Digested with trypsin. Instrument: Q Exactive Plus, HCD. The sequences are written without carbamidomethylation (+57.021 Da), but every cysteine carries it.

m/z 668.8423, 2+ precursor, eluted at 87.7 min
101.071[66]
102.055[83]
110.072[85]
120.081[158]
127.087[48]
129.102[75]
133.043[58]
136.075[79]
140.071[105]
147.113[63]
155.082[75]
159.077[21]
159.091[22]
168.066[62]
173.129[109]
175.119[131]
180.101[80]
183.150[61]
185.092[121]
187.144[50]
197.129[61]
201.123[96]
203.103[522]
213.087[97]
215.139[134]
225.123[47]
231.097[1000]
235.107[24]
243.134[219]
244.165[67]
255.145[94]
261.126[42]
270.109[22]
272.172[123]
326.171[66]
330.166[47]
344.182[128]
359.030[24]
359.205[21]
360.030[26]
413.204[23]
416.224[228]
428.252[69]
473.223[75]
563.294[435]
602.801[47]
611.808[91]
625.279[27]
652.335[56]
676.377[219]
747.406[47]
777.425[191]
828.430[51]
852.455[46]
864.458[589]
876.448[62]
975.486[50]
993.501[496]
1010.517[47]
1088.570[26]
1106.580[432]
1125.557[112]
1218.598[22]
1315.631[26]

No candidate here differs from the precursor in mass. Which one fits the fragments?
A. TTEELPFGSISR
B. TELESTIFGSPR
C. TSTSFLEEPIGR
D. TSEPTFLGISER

B.

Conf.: confident
Fragment matches:
| m/z | ion |
|---|---|
| 175.12 | y1 |
| 272.17 | y2 |
| 359.21 | y3 |
| 416.22 | y4 |
| 563.29 | y5 |
| 676.38 | y6 |
| 777.43 | y7 |
| 864.46 | y8 |
| 993.50 | y9 |
| 1106.58 | y10 |
| 231.10 | b2 |
| 344.18 | b3 |
| 473.22 | b4 |
| 255.15 | y2-NH3 |
| 975.49 | y9-H2O |
| 1088.57 | y10-H2O |
| 1218.60 | y11-NH3 |
| 213.09 | b2-H2O |
| 326.17 | b3-H2O |
| 203.10 | a2 |
| 185.09 | int SP |
| 187.14 | int TI-CO |
| 197.13 | int TI-H2O |
| 215.14 | int TI |
| 225.12 | int EL-H2O |
| 243.13 | int EL |
| 330.17 | int LES |
| 102.06 | imm. E |
| 120.08 | imm. F |